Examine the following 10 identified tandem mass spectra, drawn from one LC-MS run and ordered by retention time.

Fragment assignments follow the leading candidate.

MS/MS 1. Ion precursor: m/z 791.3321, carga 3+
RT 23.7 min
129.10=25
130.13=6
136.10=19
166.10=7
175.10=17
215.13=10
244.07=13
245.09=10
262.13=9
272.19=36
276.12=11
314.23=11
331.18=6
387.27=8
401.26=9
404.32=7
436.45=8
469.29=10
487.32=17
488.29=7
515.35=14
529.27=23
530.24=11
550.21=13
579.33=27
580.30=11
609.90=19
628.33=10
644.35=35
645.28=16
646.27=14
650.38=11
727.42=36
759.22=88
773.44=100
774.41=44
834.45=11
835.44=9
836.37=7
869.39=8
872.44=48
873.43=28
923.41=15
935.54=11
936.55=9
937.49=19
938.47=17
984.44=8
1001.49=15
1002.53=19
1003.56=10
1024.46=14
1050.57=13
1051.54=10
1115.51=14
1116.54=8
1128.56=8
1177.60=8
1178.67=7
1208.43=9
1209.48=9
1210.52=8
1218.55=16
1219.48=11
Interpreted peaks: 136.10 (imm Y), 175.10 (y1), 272.19 (y2), 276.12 (b4(2+) or b2-NH3), 387.27 (y6(2+)), 401.26 (y3), 404.32 (b3-NH3), 529.27 (y4), 550.21 (b4), 644.35 (y5), 645.28 (y5 M+1), 773.44 (y6), 774.41 (y6 M+1), 869.39 (b7), 872.44 (y7), 873.43 (y7 M+1), 984.44 (y8-NH3), 1001.49 (y8), 1115.51 (y9), 1116.54 (y9 M+1), 1128.56 (b10)
Proposed peptide: YEKEFGDGSDENEVEDQEPR - high
Modifications: none
Calculated monoisotopic mass: 2370.9724 Da
Cleavages seen: 12 of 19
Protein match: DnaJ homolog subfamily C member 21 (Dnajc21, E9Q8D0)

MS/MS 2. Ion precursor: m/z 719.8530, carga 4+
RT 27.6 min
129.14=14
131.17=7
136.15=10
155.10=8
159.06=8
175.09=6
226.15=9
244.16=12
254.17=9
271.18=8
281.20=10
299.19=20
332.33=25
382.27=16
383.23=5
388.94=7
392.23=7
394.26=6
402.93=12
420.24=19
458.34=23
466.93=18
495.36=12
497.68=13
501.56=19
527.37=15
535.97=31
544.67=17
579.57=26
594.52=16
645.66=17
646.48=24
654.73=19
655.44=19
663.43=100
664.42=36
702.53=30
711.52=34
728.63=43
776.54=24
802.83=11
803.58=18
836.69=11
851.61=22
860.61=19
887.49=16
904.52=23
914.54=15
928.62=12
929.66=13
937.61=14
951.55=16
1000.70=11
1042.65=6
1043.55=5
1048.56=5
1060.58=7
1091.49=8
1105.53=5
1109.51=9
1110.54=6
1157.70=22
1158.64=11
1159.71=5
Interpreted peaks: 129.14 (y1-H2O), 226.15 (y2-H2O), 244.16 (y2), 332.33 (y7(2+)), 388.94 (y8(2+)), 402.93 (b7(2+)), 420.24 (y4-H2O), 466.93 (b8(2+)), 495.36 (y5), 535.97 (b15(3+)), 579.57 (y12(2+)), 654.73 (b12(2+)), 663.43 (y7), 664.42 (y7 M+1), 711.52 (b13(2+)), 728.63 (y15(2+)), 776.54 (y8), 803.58 (b15(2+)), 836.69 (y17(2+)), 851.61 (b16-H2O(2+)), 860.61 (b16(2+)), 887.49 (y9-NH3), 904.52 (y9), 928.62 (b18-H2O(2+)), 929.66 (y19(2+)), 937.61 (b18(2+)), 1060.58 (y11), 1157.70 (y12), 1158.64 (y12 M+1)
Proposed peptide: QHEHGTNQSSVCLPSNPGVQLPAGGHPK - high
Modifications: none
Calculated monoisotopic mass: 2875.3784 Da
Cleavages seen: 15 of 27
Protein match: Protein cordon-bleu (Cobl, Q5NBX1)

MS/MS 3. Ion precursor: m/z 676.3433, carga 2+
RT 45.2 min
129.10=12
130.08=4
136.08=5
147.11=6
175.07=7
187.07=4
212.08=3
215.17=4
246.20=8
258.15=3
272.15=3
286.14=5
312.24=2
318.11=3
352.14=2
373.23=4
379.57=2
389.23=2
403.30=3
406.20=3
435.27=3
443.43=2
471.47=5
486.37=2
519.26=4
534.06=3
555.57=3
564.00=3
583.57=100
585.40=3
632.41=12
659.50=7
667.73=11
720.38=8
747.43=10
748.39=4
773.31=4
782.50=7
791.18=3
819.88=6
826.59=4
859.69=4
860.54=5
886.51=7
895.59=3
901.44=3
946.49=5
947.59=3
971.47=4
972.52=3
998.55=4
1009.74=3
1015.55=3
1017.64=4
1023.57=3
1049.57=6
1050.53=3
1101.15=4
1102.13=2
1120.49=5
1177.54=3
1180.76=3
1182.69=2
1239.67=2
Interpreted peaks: 136.08 (imm Y), 175.07 (y1), 187.07 (b2), 215.17 (y2-NH3), 258.15 (a3), 286.14 (b3), 318.11 (y3-NH3), 389.23 (y4-NH3), 406.20 (y4), 519.26 (y5), 583.57 (y10(2+)), 632.41 (y6), 720.38 (b6), 747.43 (y7), 748.39 (y7 M+1), 886.51 (y8-NH3), 946.49 (b8), 947.59 (b8 M+1), 1017.64 (b9), 1049.57 (y9-NH3), 1050.53 (y9-NH3 M+1), 1120.49 (b10), 1177.54 (b11)
Proposed peptide: ADVYRDILACGR - high
Modifications: none
Calculated monoisotopic mass: 1350.6714 Da
Cleavages seen: 9 of 11
Protein match: Tight junction protein 2 (Tjp2, Q9Z0U1)

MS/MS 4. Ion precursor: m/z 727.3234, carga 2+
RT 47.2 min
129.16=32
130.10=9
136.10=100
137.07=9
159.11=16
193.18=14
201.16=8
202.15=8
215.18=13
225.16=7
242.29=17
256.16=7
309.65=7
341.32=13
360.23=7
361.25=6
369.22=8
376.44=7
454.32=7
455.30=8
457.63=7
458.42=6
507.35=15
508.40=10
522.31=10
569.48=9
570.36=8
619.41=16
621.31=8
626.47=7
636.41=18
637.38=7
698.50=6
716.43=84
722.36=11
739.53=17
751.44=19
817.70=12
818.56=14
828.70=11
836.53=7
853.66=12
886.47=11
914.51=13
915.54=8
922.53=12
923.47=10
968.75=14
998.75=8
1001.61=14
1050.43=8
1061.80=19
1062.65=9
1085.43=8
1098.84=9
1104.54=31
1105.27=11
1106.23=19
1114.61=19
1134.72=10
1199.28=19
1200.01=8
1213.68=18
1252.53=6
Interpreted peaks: 159.11 (imm W), 619.41 (b6), 621.31 (y4), 722.36 (y5), 922.53 (y7), 1050.43 (y8), 1252.53 (y10)
Proposed peptide: NSSDQSLTEMWR - fairly high
Modifications: none
Calculated monoisotopic mass: 1452.6303 Da
Cleavages seen: 6 of 11
Protein match: Probable JmjC domain-containing histone demethylation protein 2C (Jmjd1c, Q69ZK6)

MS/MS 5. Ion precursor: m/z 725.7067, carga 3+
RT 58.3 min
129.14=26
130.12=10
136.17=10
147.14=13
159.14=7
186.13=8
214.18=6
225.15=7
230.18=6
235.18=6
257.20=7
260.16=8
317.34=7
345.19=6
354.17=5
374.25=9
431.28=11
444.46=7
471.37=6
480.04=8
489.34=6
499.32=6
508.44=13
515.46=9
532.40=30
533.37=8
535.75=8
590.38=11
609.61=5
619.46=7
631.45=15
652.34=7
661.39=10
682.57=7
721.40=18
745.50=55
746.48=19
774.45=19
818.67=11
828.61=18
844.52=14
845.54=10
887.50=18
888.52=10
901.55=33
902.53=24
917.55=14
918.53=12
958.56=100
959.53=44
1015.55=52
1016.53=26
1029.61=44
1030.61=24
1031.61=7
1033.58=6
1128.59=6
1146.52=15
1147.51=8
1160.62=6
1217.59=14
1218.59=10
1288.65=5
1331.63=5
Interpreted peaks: 129.14 (y1-H2O), 147.14 (y1), 230.18 (b2), 260.16 (y2), 431.28 (y4 or b4), 444.46 (b8(2+)), 480.04 (y10(2+) or b9(2+)), 508.44 (b10(2+)), 515.46 (y11(2+)), 532.40 (y5), 533.37 (y5 M+1), 631.45 (y6), 661.39 (b6), 745.50 (y7), 746.48 (y7 M+1), 774.45 (b7), 844.52 (y8), 887.50 (b8), 888.52 (b8 M+1), 901.55 (y9), 902.53 (y9 M+1), 958.56 (y10 or b9), 1015.55 (b10), 1016.53 (b10 M+1), 1029.61 (y11), 1030.61 (y11 M+1), 1128.59 (b11-H2O), 1146.52 (b11), 1147.51 (b11 M+1), 1160.62 (y12), 1217.59 (b12 or y13), 1288.65 (y14), 1331.63 (b14)
Proposed peptide: TKSNDDLLAGMAGGVNVTNGIK - high
Modifications: none
Calculated monoisotopic mass: 2174.1001 Da
Cleavages seen: 13 of 21
Protein match: Cytospin-A (Specc1l, Q2KN98)

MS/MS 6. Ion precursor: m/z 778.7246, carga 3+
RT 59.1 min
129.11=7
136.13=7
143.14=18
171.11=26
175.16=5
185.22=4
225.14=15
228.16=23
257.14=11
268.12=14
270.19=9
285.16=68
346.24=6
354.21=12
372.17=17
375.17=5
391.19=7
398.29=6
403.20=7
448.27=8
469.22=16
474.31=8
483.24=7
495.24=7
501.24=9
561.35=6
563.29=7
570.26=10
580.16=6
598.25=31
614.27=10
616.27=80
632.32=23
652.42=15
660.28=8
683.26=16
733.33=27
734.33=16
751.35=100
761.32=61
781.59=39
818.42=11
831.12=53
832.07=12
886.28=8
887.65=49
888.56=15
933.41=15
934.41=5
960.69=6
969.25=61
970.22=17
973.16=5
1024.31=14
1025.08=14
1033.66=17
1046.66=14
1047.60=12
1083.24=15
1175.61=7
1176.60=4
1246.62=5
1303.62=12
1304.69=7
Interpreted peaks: 136.13 (imm Y), 143.14 (a2), 171.11 (b2), 175.16 (y1), 270.19 (b3), 346.24 (y3), 398.29 (b4), 474.31 (y4), 561.35 (b5), 652.42 (y12(2+)), 781.59 (y14(2+)), 818.42 (y7), 831.12 (y15(2+)), 887.65 (y16(2+)), 933.41 (y8), 934.41 (y8 M+1), 969.25 (y17(2+)), 1046.66 (y9), 1175.61 (y10), 1176.60 (y10 M+1), 1246.62 (y11), 1303.62 (y12), 1304.69 (y12 M+1)
Proposed peptide: AVVQYLVEEGAEIDQTDKNGR - high
Modifications: none
Calculated monoisotopic mass: 2333.1499 Da
Cleavages seen: 15 of 20
Protein match: Protein TANC1 (Tanc1, Q0VGY8)

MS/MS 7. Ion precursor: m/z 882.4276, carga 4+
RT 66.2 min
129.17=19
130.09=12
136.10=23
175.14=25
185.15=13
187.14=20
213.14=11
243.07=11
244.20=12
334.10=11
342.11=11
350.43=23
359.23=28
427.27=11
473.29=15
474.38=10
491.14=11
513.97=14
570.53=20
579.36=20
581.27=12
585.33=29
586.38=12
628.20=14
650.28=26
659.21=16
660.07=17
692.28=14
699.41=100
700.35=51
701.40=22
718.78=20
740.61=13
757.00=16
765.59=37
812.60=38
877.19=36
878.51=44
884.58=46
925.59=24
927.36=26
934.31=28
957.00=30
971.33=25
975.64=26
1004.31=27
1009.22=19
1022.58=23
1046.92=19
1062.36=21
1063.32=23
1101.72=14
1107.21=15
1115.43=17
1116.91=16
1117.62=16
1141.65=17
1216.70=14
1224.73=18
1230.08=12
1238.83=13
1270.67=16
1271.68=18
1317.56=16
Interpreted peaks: 129.17 (a1), 136.10 (imm Y), 175.14 (y1), 244.20 (y2-H2O), 350.43 (y6(2+)), 359.23 (y3), 579.36 (b10(2+)), 585.33 (b5), 586.38 (b5 M+1), 699.41 (y6), 700.35 (y6 M+1), 757.00 (b13(2+)), 765.59 (y14(2+)), 812.60 (y7), 975.64 (y8), 1270.67 (b11), 1317.56 (y12)
Proposed peptide: REDAITQQNTIQNEAATLPDPGTSYLPQDPSR - fairly high
Modifications: none
Calculated monoisotopic mass: 3525.6972 Da
Cleavages seen: 11 of 31
Protein match: PRKC apoptosis WT1 regulator protein (Pawr, Q925B0)

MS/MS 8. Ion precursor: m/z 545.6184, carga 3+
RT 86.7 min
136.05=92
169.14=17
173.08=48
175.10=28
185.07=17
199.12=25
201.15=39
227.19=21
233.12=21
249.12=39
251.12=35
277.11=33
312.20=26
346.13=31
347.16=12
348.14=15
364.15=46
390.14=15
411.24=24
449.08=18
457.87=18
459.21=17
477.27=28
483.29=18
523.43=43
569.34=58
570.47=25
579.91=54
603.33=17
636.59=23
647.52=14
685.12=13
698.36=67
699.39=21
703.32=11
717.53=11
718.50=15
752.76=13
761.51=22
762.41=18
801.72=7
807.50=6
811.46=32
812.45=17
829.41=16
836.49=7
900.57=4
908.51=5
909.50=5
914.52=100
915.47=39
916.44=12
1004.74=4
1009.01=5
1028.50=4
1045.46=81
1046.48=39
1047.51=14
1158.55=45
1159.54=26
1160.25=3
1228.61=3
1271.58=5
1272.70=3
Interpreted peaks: 136.05 (imm Y), 173.08 (a2), 175.10 (y1), 201.15 (b2), 312.20 (y2), 364.15 (b3), 411.24 (y3), 457.87 (y8(2+)), 459.21 (b4-H2O), 477.27 (b4), 523.43 (y9(2+)), 569.34 (y5), 570.47 (y5 M+1), 579.91 (y10(2+)), 636.59 (y11(2+)), 698.36 (y6), 699.39 (y6 M+1), 703.32 (b6-H2O), 761.51 (y13(2+)), 811.46 (y7), 812.45 (y7 M+1), 914.52 (y8), 915.47 (y8 M+1), 1028.50 (y9-NH3), 1045.46 (y9), 1046.48 (y9 M+1), 1158.55 (y10), 1159.54 (y10 M+1), 1271.58 (y11), 1272.70 (y11 M+1)
Proposed peptide: LSYLLMCLESAVHR - high
Modifications: none
Calculated monoisotopic mass: 1633.8320 Da
Cleavages seen: 12 of 13
Protein match: Golgi apparatus protein 1 (Glg1, Q61543)

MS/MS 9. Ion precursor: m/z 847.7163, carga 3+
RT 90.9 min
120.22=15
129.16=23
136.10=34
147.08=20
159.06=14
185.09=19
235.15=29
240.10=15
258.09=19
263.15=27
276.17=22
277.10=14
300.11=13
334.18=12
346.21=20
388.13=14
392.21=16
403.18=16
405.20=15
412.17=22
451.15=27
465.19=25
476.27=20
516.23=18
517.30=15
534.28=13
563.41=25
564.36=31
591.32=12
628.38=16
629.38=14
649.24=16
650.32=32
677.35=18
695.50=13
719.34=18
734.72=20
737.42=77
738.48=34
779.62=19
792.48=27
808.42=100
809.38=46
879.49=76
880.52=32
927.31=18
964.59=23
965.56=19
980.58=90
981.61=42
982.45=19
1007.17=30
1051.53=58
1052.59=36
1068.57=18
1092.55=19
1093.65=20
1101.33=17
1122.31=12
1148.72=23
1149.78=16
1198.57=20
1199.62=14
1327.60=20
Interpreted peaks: 129.16 (a1), 240.10 (b2-H2O), 258.09 (b2), 276.17 (y2), 388.13 (y3-NH3), 405.20 (y3), 516.23 (y4-H2O), 534.28 (y4), 628.38 (b5), 649.24 (y5), 779.62 (y13(2+)), 1007.17 (y17(2+)), 1101.33 (y9), 1327.60 (y11)
Proposed peptide: RTRDVINEDDPEPEPEDEETR - fairly high
Modifications: none
Calculated monoisotopic mass: 2540.1263 Da
Cleavages seen: 10 of 20
Protein match: Transmembrane channel-like protein 1 (Tmc1, Q8R4P5)

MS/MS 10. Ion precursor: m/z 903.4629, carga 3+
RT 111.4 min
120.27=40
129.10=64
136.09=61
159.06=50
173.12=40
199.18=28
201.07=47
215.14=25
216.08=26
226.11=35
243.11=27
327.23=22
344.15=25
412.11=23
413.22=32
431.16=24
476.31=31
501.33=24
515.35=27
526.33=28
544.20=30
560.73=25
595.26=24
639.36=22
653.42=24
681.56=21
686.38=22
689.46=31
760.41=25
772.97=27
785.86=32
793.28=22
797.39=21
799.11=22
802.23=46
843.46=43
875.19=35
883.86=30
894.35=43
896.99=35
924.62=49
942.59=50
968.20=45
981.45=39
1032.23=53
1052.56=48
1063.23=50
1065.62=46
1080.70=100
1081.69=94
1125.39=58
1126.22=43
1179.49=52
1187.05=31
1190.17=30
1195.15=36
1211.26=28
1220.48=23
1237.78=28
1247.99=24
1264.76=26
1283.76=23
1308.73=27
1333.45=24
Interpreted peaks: 129.10 (y1-H2O), 136.09 (imm Y), 173.12 (a2), 201.07 (b2), 216.08 (y2-H2O or b4(2+)), 431.16 (b4), 476.31 (y4), 526.33 (b5-H2O), 544.20 (b5), 639.36 (b6-H2O), 689.46 (y6), 760.41 (b7), 802.23 (y7), 924.62 (y16(2+)), 1080.70 (y9), 1179.49 (y10), 1308.73 (y11)
Proposed peptide: SLTELLCTPQVSQEVYDLNVELSK - fairly high
Modifications: none
Calculated monoisotopic mass: 2707.3626 Da
Cleavages seen: 11 of 23
Protein match: Putative ribosome-binding factor A, mitochondrial (Rbfa, Q6P3B9)

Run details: organism=Mus musculus. The study examines the order of chromatin and transcription changes during X chromosome loss of activity, induced by doxycycline-driven Xist expression in female mouse embryonic stem cells. To find HDAC3 interaction partners, anti-FLAG immunoprecipitations from endogenously 3xFLAG-tagged HDAC3 cells were compared with untagged parental cells by label-free mass spectrometry, in five replicates each. Conditions of this sample: strain: TX1072 female embryonic stem cell line or derived clone; material: embryonic stem cell nuclear extract; extract: anti-FLAG immunoprecipitation, on-bead digest. The digesting enzyme was trypsin. The spectra come from Orbitrap Fusion, and fragmentation was by HCD. Expect fragment mass errors of up to 0.5 m/z.